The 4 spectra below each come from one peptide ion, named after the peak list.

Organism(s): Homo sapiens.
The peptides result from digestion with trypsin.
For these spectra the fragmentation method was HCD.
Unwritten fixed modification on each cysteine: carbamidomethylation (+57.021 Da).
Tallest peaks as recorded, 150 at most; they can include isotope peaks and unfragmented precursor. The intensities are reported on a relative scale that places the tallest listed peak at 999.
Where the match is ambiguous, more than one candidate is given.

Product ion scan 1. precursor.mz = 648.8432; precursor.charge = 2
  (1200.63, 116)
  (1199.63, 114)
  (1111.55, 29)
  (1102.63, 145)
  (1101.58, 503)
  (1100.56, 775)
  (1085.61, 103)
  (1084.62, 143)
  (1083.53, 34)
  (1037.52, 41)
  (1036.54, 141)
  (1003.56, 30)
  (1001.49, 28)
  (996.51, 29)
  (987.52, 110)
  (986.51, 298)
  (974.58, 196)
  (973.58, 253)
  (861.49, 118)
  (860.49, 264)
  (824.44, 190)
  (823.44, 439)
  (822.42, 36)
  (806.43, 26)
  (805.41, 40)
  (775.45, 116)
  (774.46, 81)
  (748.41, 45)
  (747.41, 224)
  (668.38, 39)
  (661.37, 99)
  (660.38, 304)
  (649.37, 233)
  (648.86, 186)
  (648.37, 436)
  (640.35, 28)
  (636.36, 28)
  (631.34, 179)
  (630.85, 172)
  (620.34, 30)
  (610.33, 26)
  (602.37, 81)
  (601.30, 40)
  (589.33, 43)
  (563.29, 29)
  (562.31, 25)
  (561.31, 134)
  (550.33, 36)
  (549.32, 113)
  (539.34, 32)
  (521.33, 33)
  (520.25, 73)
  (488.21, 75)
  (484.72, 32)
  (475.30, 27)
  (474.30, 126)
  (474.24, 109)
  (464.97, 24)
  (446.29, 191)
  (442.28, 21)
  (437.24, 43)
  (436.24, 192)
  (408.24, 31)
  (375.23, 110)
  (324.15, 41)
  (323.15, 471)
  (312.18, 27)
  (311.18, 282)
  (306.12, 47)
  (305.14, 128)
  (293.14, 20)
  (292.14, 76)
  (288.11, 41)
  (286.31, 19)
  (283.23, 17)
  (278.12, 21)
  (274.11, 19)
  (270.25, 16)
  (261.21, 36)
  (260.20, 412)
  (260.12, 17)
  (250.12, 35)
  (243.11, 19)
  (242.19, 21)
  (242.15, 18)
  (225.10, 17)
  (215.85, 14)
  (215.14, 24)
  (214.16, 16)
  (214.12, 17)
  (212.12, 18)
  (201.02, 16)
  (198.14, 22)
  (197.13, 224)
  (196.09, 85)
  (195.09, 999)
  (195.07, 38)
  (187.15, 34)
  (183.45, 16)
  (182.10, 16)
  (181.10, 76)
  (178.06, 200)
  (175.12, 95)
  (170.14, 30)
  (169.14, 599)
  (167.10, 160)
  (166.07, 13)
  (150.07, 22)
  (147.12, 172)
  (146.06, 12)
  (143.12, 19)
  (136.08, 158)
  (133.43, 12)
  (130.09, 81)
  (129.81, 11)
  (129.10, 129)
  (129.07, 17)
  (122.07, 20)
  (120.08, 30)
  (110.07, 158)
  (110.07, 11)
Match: GHQLLSADVDIK via the M+1 peak (90%)
Molecular formula: C56H94N16O19 | Protein: Vesicle-fusing ATPase (NSF, P46459)
What each peak is:
ion	m/z
immonium H	110.07
y1-H2O	129.10
y1-NH3	130.09
y1	147.12
a2	167.10
b2	195.09
b2 M+1	196.09
y2-H2O	242.19
y2	260.20
y2 M+1	261.21
int. SAD	274.11
b3-H2O	305.14
b3-NH3	306.12
b3	323.15
b3 M+1	324.15
y3	375.23
a4	408.24
b4	436.24
b4 M+1	437.24
int. QLLS	442.28
y4	474.30
y4 M+1	475.30
a5	521.33
b5	549.32
b5 M+1	550.33
y5	589.33
b6	636.36
y7	747.41
y7 M+1	748.41
b8	822.42
y8	860.49
y8 M+1	861.49
y9	973.58
y9 M+1	974.58
y10-NH3	1084.62
y10-NH3 M+1	1085.61

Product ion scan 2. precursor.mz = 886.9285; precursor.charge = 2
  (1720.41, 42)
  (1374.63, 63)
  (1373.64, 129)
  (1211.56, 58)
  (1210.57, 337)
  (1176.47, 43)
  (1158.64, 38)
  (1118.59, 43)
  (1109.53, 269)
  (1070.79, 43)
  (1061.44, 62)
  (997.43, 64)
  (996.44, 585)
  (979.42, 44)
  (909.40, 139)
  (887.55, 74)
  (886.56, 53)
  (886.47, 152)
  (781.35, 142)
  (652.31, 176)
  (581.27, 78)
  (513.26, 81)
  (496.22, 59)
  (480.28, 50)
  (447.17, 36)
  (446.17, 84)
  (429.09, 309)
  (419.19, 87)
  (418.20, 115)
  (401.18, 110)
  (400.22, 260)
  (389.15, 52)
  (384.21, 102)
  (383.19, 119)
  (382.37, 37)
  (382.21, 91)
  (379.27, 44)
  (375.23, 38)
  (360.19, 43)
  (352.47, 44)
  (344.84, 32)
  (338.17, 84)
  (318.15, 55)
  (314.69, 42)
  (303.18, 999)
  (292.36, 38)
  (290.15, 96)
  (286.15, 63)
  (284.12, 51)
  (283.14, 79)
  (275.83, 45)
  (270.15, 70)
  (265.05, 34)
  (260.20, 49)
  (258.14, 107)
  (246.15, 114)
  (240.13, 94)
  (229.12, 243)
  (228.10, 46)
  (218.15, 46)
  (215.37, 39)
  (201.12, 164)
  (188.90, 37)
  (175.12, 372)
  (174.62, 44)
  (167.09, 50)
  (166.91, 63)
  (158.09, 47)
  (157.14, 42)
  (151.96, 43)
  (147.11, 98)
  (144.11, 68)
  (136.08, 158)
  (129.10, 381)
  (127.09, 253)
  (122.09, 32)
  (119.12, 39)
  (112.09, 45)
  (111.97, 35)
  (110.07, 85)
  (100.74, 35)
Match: [+43.0058]-VEKYTISQEAYDQR (95%)
Molecular formula: C76H117N21O28 | Protein: Tubulin-folding cofactor B (TBCB, Q99426)
What each peak is:
ion	m/z
immonium R-NH3	112.09
immonium Y	136.08
y1-NH3	158.09
y1	175.12
int. IS	201.12
int. EK-H2O	240.13
int. EK	258.14
y2-NH3	286.15
y2	303.18
b3-H2O	382.21
b3-NH3	383.19
b3	400.22
y3-NH3	401.18
y3	418.20
y4	581.27
y5	652.31
y6	781.35
y7	909.40
y8-NH3	979.42
y8	996.44
y8 M+1	997.43
y9	1109.53
y10	1210.57
y11	1373.64
y11 M+1	1374.63

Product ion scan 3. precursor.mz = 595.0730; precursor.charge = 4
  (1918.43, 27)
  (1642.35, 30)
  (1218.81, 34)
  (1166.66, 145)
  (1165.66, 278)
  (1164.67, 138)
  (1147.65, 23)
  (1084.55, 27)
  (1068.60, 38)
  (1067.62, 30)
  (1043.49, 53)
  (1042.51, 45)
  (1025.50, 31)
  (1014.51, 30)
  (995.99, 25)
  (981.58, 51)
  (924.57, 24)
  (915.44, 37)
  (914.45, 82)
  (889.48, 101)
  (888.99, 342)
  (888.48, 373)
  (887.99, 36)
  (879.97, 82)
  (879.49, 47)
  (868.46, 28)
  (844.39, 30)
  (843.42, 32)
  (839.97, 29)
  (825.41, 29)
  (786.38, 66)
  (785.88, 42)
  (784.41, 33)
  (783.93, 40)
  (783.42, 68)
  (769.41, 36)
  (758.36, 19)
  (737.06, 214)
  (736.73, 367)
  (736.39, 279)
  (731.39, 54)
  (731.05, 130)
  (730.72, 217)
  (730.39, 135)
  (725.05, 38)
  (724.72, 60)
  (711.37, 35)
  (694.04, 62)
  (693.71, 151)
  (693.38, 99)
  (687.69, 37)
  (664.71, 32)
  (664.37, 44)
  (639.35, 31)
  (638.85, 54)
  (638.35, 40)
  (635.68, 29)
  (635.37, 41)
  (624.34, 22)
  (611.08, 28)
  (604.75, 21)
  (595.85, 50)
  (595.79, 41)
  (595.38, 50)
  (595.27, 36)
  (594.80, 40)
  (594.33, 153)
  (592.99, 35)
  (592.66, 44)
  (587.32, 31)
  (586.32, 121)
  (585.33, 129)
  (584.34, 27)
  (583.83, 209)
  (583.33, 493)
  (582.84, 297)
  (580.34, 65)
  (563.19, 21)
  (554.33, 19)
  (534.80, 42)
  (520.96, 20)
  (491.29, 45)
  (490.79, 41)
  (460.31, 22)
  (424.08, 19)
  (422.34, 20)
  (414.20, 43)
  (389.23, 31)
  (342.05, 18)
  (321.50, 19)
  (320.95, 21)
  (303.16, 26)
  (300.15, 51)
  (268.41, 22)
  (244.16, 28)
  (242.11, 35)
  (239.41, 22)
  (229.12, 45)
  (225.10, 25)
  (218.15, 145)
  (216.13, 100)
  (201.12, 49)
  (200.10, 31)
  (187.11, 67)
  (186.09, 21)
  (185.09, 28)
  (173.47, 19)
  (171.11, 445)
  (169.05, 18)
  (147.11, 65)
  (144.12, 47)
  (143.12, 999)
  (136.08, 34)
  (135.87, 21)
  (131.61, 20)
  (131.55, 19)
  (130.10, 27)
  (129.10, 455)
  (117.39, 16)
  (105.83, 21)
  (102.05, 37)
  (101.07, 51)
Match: AVESSKPLSNAQPSGPLKPVGN[+0.9840]AK (99%)
Molecular formula: C103H173N29O35 | Protein: Myosin light chain kinase, smooth muscle (MYLK, Q15746)
What each peak is:
ion	m/z
immonium Q	101.07
immonium E	102.05
y1-H2O	129.10
y1-H2O M+1	130.10
a2	143.12
a2 M+1	144.12
y1	147.11
b2	171.11
int. PS	185.09
int. NA	186.09
int. AQ	200.10
y2-NH3	201.12
int. SK	216.13
y2	218.15
int. VE	229.12
int. PSG	242.11
b3	300.15
y12^3+	389.23
y10^2+	491.29
y11^2+	534.80
int. PSGPLK	580.34
y12^2+	583.33
y12^2+ M+1	583.83
y12^2+ M+2	584.34
y6	586.32
y6 M+1	587.32
y18^3+	592.66
y19^3+	635.37
y13-H2O^2+	638.35
y13-NH3^2+	638.85
y13-NH3^2+ M+1	639.35
y20^3+	664.37
y20^3+ M+1	664.71
y21^3+	693.38
y21^3+ M+1	693.71
y21^3+ M+2	694.04
y22^3+	736.39
y22^3+ M+1	736.73
y22^3+ M+2	737.06
y23^3+	769.41
y16^2+	783.42
y17^2+	839.97
y18-H2O^2+	879.49
y18-NH3^2+	879.97
b18-NH3^2+	887.99
y18^2+	888.48
y18^2+ M+1	888.99
y18^2+ M+2	889.48
y10	981.58
y11	1068.60
b11	1084.55
y12-H2O	1147.65
y12	1165.66
y12 M+1	1166.66

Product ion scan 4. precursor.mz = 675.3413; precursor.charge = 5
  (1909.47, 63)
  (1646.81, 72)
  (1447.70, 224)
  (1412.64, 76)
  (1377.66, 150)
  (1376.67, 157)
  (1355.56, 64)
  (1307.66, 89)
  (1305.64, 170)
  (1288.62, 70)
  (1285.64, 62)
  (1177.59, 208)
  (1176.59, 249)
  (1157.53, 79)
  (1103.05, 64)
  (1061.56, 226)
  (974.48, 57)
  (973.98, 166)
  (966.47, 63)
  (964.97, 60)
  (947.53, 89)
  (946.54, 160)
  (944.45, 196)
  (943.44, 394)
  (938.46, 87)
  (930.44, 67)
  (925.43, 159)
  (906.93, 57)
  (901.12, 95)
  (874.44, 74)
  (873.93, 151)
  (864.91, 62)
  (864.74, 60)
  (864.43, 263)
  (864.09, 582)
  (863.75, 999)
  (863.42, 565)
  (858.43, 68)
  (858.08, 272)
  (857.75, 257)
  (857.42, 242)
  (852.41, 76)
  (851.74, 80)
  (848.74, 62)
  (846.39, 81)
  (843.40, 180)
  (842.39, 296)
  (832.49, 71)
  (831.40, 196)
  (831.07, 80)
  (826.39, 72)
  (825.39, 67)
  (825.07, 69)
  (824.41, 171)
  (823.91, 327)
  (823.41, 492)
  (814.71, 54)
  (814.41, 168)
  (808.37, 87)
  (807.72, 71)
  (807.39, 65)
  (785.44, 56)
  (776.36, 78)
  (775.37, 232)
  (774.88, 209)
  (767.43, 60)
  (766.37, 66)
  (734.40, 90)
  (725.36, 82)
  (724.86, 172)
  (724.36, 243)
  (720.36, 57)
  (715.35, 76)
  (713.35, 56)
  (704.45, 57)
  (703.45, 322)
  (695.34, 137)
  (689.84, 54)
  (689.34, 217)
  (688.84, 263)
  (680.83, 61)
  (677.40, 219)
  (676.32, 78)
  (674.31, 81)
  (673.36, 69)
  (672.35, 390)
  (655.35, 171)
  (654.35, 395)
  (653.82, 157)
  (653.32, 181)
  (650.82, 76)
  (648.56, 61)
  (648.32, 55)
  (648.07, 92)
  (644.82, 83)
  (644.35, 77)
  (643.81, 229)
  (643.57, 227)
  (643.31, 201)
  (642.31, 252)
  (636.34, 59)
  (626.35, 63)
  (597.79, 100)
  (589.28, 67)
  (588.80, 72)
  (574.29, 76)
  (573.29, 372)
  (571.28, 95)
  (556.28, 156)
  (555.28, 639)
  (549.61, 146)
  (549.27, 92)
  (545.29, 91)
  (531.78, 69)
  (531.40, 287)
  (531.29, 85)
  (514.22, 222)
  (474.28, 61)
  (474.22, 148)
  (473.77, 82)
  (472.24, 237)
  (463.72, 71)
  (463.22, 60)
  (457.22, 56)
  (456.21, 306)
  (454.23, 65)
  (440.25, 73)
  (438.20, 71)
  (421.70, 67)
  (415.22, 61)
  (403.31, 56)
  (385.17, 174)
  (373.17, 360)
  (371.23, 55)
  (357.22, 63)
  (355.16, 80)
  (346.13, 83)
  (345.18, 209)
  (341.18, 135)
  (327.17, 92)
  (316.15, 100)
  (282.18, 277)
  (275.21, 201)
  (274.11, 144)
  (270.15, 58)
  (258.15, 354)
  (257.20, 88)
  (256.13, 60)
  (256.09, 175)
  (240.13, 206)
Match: VTVDTGVIPASEEKAETPTAAEDDNEGDKKKK (98%)
Molecular formula: C141H234N38O57 | Protein: Eukaryotic translation initiation factor 5B (EIF5B, O60841)
What each peak is:
ion	m/z
int. EK-H2O	240.13
int. DTG-H2O	256.09
int. PAS	256.13
y2-H2O	257.20
int. EK	258.15
int. PTA	270.15
int. DTG	274.11
y2	275.21
b3-H2O	282.18
int. TVD	316.15
int. PTAA	341.18
int. SEE	346.13
int. VDTG	373.17
int. PASE	385.17
y3	403.31
b4	415.22
y8^2+	473.77
int. SEEK	474.22
int. PASEE	514.22
y9^2+	531.29
y4	531.40
y9^2+ M+1	531.78
y15^3+	549.27
y15^3+ M+1	549.61
b6-H2O	555.28
b6-H2O M+1	556.28
b6	573.29
y10^2+	588.80
int. PASEEK	642.31
int. PASEEK M+1	643.31
y11^2+	653.32
y11^2+ M+1	653.82
b7-H2O	654.35
b7-H2O M+1	655.35
b7	672.35
b7 M+1	673.36
y12^2+	688.84
y12^2+ M+1	689.34
y12^2+ M+2	689.84
y6	703.45
y6 M+1	704.45
y13-H2O^2+	715.35
y13^2+	724.36
y13^2+ M+1	724.86
y13^2+ M+2	725.36
y14-NH3^2+	766.37
b8-H2O	767.43
y14^2+	774.88
y14^2+ M+1	775.37
b8	785.44
y22^3+	807.39
y22^3+ M+1	807.72
y15-H2O^2+	814.41
y15^2+	823.41
y15^2+ M+1	823.91
y15^2+ M+2	824.41
y23^3+	831.07
y23^3+ M+1	831.40
y7	832.49
y24^3+	863.42
y24^3+ M+1	863.75
y24^3+ M+2	864.09
y24^3+ M+3	864.43
y16-H2O^2+	864.91
y16^2+	873.93
y16^2+ M+1	874.44
y25^3+	901.12
y17^2+	938.46
y8	946.54
y18-H2O^2+	964.97
y18^2+	973.98
y18^2+ M+1	974.48
y9	1061.56
y10	1176.59
y10 M+1	1177.59
y11-NH3	1288.62
y11	1305.64
y12	1376.67
b28-H2O^2+	1412.64
y13	1447.70